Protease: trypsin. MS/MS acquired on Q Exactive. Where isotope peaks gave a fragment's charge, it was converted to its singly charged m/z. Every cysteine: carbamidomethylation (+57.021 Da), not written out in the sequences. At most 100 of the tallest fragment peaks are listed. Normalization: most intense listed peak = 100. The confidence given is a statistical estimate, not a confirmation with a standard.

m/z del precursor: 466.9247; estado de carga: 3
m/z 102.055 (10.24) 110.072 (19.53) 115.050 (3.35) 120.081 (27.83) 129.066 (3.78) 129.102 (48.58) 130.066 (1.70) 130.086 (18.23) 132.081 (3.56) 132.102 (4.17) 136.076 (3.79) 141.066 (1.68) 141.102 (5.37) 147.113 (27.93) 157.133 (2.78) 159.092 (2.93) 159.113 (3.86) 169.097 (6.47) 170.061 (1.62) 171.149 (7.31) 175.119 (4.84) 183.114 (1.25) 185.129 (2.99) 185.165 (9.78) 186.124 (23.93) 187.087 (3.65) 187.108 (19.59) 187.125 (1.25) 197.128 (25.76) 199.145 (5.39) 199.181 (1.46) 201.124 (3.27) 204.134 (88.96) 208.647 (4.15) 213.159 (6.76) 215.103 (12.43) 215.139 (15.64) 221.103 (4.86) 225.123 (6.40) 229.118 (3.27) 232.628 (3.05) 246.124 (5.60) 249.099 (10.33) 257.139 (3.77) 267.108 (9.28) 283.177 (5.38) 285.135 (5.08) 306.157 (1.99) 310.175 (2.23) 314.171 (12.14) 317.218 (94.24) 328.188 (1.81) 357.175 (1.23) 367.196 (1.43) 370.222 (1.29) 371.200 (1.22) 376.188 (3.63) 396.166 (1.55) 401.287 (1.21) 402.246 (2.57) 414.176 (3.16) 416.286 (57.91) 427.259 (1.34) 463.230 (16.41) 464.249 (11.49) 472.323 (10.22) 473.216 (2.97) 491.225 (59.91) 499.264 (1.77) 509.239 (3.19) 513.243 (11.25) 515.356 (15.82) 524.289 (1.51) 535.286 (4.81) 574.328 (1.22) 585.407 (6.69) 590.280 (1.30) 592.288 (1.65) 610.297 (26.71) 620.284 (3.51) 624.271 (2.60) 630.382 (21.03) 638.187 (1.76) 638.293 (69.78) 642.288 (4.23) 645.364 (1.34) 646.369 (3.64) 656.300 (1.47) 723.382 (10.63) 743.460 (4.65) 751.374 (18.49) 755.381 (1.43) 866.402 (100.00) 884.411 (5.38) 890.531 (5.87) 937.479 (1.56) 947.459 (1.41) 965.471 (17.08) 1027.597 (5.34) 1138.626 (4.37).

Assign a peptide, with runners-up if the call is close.
ELEHFLDVVLGK
ID confidence: 99%

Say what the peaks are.
102.055 = a(1) | 110.072 = immonium H | 120.081 = immonium F | 129.102 = y(1)-H2O | 130.086 = y(1)-NH3 | 147.113 = y(1) | 159.113 = y(3) 2+ | 171.149 = int(VV-CO) | 185.165 = int(VL-CO) | 186.124 = y(2)-H2O | 187.108 = y(2)-NH3 | 199.145 = int(VV) | 201.124 = int(LD-CO) | 204.134 = y(2) | 208.647 = y(4) 2+ | 213.159 = int(VL) | 215.103 = int(DV) | 215.139 = a(2) | 225.123 = b(2)-H2O | 229.118 = int(LD) | 249.099 = int(EH-H2O) | 257.139 = int(HF-CO) | 267.108 = int(EH) | 285.135 = int(HF) | 314.171 = int(DVV) | 317.218 = y(3) | 328.188 = int(LDV) | 376.188 = b(6)-H2O 2+ | 396.166 = int(EHF-H2O) | 414.176 = int(EHF) | 416.286 = y(4) | 491.225 = b(4)-H2O | 509.239 = b(4) | 513.243 = int(HFLD) | 515.356 = y(5) | 630.382 = y(6) | 638.293 = b(5)-H2O | 656.300 = b(5) | 743.460 = y(7) | 751.374 = b(6)-H2O | 866.402 = b(7)-H2O | 884.411 = b(7) | 890.531 = y(8) | 965.471 = b(8)-H2O | 1027.597 = y(9) | 1138.626 = y(10)-H2O

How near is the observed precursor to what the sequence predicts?
With a calculated m/z of 466.9258, the error comes to -2.3 ppm.

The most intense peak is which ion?
mz=866.402; ion=b(7)-H2O; description=the first 7 residues (ELEHFLD), charge 1+ after loss of water

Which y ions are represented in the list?
y1, y2, y3, y4, y5, y6, y7, y8 and y9.

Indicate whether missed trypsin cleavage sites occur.
No, none.